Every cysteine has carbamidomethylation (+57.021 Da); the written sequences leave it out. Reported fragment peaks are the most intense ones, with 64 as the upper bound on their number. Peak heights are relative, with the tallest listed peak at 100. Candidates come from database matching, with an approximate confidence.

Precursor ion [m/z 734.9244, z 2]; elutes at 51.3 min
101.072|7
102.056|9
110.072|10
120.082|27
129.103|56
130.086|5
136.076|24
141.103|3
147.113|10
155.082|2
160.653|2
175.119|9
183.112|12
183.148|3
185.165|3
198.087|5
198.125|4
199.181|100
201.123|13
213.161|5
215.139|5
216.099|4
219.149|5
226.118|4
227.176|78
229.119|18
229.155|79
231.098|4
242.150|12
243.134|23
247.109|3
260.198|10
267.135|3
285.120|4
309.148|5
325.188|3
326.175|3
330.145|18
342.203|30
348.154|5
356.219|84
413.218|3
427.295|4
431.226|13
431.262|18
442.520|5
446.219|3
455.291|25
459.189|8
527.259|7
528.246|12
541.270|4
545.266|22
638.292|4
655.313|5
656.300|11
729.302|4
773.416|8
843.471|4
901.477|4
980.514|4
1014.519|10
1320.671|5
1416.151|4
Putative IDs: {"IIEVLQGGTSKNPL": "high"}
Mods: none
Molecular formula: C65H113N17O21
Error: +3.1 ppm
Intensity explained: 60%
Cleavages seen: 6 of 13
Measured neutral mass: 1467.834 Da
Assignments:
101.072|7 imm Q
102.056|9 imm E
110.072|10 none
120.082|27 none
129.103|56 none
130.086|5 none
136.076|24 none
141.103|3 none
147.113|10 none
155.082|2 none
160.653|2 none
175.119|9 none
183.112|12 none
183.148|3 none
185.165|3 int(VL-28)
198.087|5 int(GGT-18)
198.125|4 none
199.181|100 a2
201.123|13 int(EV-28)
213.161|5 int(VL)
215.139|5 int(IE-28)
216.099|4 int(GGT)
219.149|5 none
226.118|4 none
227.176|78 b2
229.119|18 int(EV)
229.155|79 y2
231.098|4 none
242.150|12 int(LQ)
243.134|23 int(IE)
247.109|3 none
260.198|10 none
267.135|3 none
285.120|4 none
309.148|5 none
325.188|3 y3-18
326.175|3 y3-17
330.145|18 none
342.203|30 int(IEV)
348.154|5 none
356.219|84 b3
413.218|3 none
427.295|4 a4
431.226|13 int(TSKN)
431.262|18 none
442.520|5 none
446.219|3 none
455.291|25 b4
459.189|8 none
527.259|7 none
528.246|12 none
541.270|4 none
545.266|22 none
638.292|4 none
655.313|5 none
656.300|11 none
729.302|4 none
773.416|8 y8
843.471|4 none
901.477|4 y9
980.514|4 none
1014.519|10 none
1320.671|5 none
1416.151|4 none

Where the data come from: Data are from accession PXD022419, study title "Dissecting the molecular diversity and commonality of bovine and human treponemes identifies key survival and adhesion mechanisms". The sample: material: cell pellet. Enzyme used for proteolysis: trypsin. Instrument: Q Exactive.